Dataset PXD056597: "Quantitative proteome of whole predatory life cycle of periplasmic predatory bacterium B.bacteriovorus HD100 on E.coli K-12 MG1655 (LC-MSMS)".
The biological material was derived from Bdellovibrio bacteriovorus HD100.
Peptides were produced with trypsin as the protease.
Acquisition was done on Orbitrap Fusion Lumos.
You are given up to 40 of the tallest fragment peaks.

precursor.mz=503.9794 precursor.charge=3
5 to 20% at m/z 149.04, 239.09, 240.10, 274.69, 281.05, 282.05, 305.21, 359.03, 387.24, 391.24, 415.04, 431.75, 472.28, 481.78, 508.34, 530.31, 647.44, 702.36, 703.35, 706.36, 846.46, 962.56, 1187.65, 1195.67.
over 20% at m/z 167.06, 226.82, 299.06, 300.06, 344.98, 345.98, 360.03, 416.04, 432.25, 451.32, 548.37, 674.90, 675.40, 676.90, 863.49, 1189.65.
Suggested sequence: (+304.21)-LSDSRVPK(+304.21) - 90%
Precursor error: -0.5 ppm
Explained intensity: 31%
Source protein: Cell wall surface anchor family protein (AZI87_04840, A0A162GNI5)
Residues: 244-251
Taxon: Bdellovibrio bacteriovorus
Neutral mass: 1508.916 Da
Order taken from the database: L1-R5
Peak identities:
b5 2+ 432.25
b5 863.49
y2 548.37
y1 451.32
b5-NH3 846.46
y3 647.44
b6 962.56
y2 2+ 274.69
b6 2+ 481.78
whole tag 305.21
b7 2+ 530.31